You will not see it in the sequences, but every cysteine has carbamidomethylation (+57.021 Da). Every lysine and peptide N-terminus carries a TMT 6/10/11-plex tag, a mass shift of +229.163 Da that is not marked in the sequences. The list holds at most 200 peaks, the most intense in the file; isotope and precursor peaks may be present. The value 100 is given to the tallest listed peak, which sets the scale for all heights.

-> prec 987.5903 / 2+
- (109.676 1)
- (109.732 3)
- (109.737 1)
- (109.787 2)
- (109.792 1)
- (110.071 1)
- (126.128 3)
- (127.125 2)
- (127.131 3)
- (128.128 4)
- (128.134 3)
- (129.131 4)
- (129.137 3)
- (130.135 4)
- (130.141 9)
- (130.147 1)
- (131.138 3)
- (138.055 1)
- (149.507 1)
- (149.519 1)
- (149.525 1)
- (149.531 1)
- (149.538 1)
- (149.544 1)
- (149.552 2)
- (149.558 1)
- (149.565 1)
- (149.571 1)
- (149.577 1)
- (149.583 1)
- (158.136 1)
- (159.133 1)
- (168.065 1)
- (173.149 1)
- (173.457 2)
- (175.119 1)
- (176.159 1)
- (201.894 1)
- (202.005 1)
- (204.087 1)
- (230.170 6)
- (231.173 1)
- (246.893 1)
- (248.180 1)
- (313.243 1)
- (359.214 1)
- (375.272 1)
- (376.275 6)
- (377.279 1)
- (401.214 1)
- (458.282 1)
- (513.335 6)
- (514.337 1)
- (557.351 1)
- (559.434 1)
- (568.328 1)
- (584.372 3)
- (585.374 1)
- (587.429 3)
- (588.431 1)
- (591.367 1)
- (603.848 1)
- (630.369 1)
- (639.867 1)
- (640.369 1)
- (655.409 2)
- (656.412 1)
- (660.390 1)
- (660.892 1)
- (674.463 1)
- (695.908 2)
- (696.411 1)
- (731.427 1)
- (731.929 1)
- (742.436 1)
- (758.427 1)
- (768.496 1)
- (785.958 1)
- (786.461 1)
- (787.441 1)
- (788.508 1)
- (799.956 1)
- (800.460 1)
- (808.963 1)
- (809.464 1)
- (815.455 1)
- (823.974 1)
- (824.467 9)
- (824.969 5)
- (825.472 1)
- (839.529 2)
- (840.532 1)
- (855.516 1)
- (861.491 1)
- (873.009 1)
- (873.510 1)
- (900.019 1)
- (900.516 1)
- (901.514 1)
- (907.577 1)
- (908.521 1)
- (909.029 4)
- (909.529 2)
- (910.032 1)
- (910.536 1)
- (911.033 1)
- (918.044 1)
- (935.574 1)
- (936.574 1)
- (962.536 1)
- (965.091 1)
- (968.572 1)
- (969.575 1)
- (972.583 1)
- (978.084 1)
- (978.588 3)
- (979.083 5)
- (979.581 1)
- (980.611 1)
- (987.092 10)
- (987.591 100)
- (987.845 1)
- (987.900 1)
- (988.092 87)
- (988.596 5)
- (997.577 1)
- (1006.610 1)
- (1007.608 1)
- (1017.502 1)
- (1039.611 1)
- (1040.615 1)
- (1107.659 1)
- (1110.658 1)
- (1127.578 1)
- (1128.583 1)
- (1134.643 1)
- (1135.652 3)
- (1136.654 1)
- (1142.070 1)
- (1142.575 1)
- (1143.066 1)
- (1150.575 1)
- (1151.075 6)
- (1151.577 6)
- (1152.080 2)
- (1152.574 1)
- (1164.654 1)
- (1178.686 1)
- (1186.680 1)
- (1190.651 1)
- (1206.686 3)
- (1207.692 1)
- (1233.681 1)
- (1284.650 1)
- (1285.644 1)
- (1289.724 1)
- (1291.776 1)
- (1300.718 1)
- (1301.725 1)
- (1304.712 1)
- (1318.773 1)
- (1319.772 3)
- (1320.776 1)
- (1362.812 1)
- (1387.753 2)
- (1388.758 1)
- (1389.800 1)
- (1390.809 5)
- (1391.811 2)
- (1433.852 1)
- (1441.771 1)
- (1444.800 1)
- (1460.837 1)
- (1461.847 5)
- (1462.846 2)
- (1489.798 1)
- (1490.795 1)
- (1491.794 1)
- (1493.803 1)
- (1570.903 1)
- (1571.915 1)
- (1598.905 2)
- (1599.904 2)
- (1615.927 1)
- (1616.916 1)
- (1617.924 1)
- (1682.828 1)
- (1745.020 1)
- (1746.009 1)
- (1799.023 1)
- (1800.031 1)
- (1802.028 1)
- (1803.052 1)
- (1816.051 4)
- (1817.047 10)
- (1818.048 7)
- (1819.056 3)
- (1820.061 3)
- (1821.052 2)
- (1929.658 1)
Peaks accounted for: 110.071: H immonium, 126.128: reporter, 127.125: reporter, 127.131: reporter, 128.128: reporter, 128.134: reporter, 129.131: reporter, 129.137: reporter, 130.135: reporter, 130.141: reporter, 130.147: reporter, 131.138: reporter, 230.170: intact tag, 231.173: intact tag isotope, 376.275: y1, 377.279: y1 isotope, 513.335: y2, 514.337: y2 isotope, 559.434: a1, 568.328: b6++, 584.372: y3, 585.374: y3 isotope, 587.429: b1, 588.431: b1 isotope, 603.848: b7++, 655.409: y4, 656.412: y4 isotope, 660.390: b8++, 660.892: b8++ isotope, 674.463: b2, 695.908: b9++, 696.411: b9++ isotope, 731.427: b10++, 731.929: b10++ isotope, 768.496: y5, 788.508: b3, 799.956: b11++, 800.460: b11++ isotope, 839.529: y6, 840.532: y6 isotope, 907.577: a4, 935.574: b4, 936.574: b4 isotope, 968.572: y7, 969.575: y7 isotope, 978.588: precursor-H2O++, 979.083: precursor-NH3++, 979.581: precursor-NH3++ isotope, 987.591: precursor++, 988.092: precursor++ isotope, 988.596: precursor++ 2nd isotope, 1006.610: b5, 1007.608: b5 isotope, 1039.611: y8, 1040.615: y8 isotope, 1107.659: a6, 1135.652: b6, 1136.654: b6 isotope, 1178.686: a7, 1186.680: y9, 1206.686: b7, 1207.692: b7 isotope, 1291.776: a8, 1300.718: y10, 1301.725: y10 isotope, 1319.772: b8, 1320.776: b8 isotope, 1362.812: a9, 1387.753: y11, 1388.758: y11 isotope, 1390.809: b9, 1391.811: b9 isotope, 1433.852: a10, 1461.847: b10, 1462.846: b10 isotope, 1570.903: a11, 1571.915: a11 isotope, 1598.905: b11, 1599.904: b11 isotope
What it could be:
1. KSNFAEALAAHK | 0.99
Modifications: only the fixed ones
Elemental formula: C81[13C]12H151N20[15N]3O23
Calculated mass: 1973.1667 Da
Precursor mass error: -0.3 ppm
Explained intensity: 71%
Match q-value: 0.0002
Species: Homo sapiens
Measured neutral mass: 1973.166 Da
Residues the ladder does not order: none

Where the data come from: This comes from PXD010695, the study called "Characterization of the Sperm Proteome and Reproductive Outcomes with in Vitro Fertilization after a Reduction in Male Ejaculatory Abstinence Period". Source species: Homo sapiens. Sample details: material: sperm from semen; clinical group: normal. Cleaved with trypsin. The instrument was Orbitrap Fusion, and the fragmentation method was HCD.